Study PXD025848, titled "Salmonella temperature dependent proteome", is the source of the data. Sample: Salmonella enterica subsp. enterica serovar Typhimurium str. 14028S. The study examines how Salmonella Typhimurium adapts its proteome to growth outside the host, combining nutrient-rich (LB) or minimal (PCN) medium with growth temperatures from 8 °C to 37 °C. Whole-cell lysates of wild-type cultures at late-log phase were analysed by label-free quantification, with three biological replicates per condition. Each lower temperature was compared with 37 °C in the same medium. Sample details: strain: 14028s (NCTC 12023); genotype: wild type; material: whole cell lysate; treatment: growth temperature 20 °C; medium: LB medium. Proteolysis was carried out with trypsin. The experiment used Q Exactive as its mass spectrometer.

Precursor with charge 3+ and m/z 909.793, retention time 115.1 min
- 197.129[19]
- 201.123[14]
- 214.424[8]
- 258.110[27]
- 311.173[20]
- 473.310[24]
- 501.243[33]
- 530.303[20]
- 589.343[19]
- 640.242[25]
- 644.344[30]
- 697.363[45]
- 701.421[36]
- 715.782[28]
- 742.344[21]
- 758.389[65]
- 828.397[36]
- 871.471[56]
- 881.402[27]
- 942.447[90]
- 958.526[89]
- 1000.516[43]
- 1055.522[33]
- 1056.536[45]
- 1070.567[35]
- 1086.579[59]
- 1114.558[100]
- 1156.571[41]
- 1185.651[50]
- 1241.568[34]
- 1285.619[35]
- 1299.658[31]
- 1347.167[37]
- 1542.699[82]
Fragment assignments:
* 473.310 = y4
* 701.421 = y6
* 958.526 = y8
* 1086.579 = y9
* 1185.651 = y10
* 501.243 = b4
* 697.363 = b6
* 828.397 = b7
* 942.447 = b8
* 1055.522 = b9
* 1156.571 = b10
* 1285.619 = b11
* 1542.699 = b13
* 1056.536 = y18-18^2
* 197.129 = int PV
* 258.110 = int EQ
Top candidate: TNREPVMNLTEQEVQEQLDNLVK
How sure: 0.99
Formula: C114H191N33O42S
Matched intensity: 55%
Observed mass: 2726.357 Da